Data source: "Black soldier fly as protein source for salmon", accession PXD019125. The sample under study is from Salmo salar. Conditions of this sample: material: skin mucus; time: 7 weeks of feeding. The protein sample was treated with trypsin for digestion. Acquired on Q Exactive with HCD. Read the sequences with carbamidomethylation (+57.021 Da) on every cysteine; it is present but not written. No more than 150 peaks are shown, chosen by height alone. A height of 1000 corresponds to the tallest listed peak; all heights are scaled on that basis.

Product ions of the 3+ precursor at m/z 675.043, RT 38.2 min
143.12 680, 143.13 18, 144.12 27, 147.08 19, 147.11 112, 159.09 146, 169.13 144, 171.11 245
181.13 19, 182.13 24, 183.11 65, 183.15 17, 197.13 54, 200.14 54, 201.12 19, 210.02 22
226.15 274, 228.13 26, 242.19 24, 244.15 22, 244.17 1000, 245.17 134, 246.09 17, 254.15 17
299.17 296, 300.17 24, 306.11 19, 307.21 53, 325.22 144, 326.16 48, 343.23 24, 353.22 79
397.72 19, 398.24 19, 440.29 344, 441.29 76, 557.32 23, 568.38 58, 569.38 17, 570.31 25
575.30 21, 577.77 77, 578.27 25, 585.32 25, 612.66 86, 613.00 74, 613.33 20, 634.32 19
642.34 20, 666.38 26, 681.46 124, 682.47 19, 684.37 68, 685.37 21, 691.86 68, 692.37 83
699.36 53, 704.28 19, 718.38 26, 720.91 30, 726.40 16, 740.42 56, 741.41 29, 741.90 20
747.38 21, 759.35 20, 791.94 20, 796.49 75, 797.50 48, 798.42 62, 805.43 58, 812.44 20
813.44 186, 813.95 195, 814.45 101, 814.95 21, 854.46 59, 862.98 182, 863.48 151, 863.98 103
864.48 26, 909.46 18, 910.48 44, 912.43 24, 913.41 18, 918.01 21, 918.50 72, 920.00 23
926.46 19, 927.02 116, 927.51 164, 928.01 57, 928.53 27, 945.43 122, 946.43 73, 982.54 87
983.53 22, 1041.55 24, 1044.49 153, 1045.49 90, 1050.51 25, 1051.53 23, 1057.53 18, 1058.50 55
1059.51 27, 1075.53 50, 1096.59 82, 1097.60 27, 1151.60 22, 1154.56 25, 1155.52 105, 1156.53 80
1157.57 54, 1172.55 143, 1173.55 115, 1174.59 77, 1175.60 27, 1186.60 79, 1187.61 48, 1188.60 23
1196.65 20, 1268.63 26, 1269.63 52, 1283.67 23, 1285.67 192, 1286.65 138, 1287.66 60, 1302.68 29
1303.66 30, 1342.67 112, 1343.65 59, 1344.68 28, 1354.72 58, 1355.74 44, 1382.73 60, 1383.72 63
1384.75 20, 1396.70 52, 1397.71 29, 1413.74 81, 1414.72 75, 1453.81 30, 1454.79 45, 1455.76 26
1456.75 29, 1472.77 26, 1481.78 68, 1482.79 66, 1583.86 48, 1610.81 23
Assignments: 147.11 y1, 244.17 y2, 343.23 y3, 440.29 y4, 568.38 y5, 681.46 y6, 796.49 y7, 813.44 y13++, 862.98 y14++, 927.02 y15++, 171.11 b2, 299.17 b3, 398.24 b4, 740.42 b6, 982.54 b8, 1096.59 b9, 1342.67 b11, 1455.76 b12, 226.15 y2-H2O, 325.22 y3-H2O, 854.46 y14-NH3++, 918.01 y15-H2O++, 918.50 y15-NH3++, 143.12 a2, 169.13 int(PV-CO), 197.13 int(PV), 200.14 int(QV-CO), 228.13 int(QV), 242.19 int(LK), 246.09 int(NM), 570.31 int(QVWR), 585.32 int(WRIE), 159.09 W immonium, 144.12 a2 iso1, 245.17 y2 iso1, 300.17 b3 iso1, 441.29 y4 iso1, 569.38 y5 iso1, 682.47 y6 iso1, 813.95 y13++ iso1, 814.45 y13++ iso2, 814.95 y13++ iso3, 863.48 y14++ iso1, 863.98 y14++ iso2, 864.48 y14++ iso3, 1097.60 b9 iso1, 1456.75 b12 iso1
Top hit: GLQVWRIENMDLKPVPK (prob. 99%)
Mods: none
Share of listed intensity explained: 55%
Bonds covered: 13 of 16
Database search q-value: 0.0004
From protein: Macrophage-capping protein (LOC106598932, A0A1S3QZ97)
Residues: 15-31